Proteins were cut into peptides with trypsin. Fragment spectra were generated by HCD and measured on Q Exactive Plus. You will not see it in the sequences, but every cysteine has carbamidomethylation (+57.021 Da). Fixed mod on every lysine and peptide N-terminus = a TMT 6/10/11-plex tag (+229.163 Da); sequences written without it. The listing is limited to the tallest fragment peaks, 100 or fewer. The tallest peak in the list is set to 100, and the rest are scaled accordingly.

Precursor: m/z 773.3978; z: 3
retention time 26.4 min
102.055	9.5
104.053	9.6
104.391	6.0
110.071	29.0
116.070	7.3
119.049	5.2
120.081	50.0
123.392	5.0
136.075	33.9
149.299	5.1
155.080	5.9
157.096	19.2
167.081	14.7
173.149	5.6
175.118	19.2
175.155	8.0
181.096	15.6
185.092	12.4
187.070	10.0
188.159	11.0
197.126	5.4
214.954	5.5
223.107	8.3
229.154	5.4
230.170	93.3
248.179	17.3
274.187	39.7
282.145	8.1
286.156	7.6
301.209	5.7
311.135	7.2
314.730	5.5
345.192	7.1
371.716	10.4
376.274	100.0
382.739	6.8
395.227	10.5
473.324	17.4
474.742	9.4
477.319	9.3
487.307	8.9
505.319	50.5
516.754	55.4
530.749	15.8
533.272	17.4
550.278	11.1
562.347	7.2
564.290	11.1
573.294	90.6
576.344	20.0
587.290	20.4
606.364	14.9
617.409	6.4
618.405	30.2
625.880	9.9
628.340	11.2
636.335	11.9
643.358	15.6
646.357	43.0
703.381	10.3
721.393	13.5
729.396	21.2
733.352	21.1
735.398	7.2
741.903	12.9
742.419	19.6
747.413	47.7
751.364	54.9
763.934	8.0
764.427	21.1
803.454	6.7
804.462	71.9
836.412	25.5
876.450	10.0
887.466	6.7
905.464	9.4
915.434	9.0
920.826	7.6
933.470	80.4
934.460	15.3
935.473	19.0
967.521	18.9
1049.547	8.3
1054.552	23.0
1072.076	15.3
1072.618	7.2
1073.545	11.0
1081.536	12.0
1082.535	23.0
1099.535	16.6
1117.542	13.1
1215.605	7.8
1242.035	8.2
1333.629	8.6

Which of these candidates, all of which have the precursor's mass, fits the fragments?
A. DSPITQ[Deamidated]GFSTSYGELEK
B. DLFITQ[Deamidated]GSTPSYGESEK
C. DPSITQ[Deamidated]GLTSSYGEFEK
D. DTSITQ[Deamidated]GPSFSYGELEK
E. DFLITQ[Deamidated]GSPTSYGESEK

The answer is D. Matched b and y ions per candidate: 7 for A, 4 for B, 3 for C, 13 for D and 4 for E.

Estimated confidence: very strong
Annotation:
| m/z | ion |
|---|---|
| 102.055 | imm E |
| 120.081 | imm F |
| 136.075 | imm Y |
| 230.170 | whole tag |
| 345.192 | b1 |
| 376.274 | y1 |
| 487.307 | y2-H2O |
| 505.319 | y2 |
| 533.272 | b3 |
| 618.405 | y3 |
| 628.340 | b4-H2O |
| 646.357 | b4 |
| 729.396 | b5-H2O |
| 747.413 | b5 |
| 804.462 | y5 |
| 876.450 | b6 |
| 933.470 | b7 |
| 967.521 | y6 |
| 1054.552 | y7 |
| 1099.535 | b9-H2O |
| 1117.542 | b9 |
| 1333.629 | b11-H2O |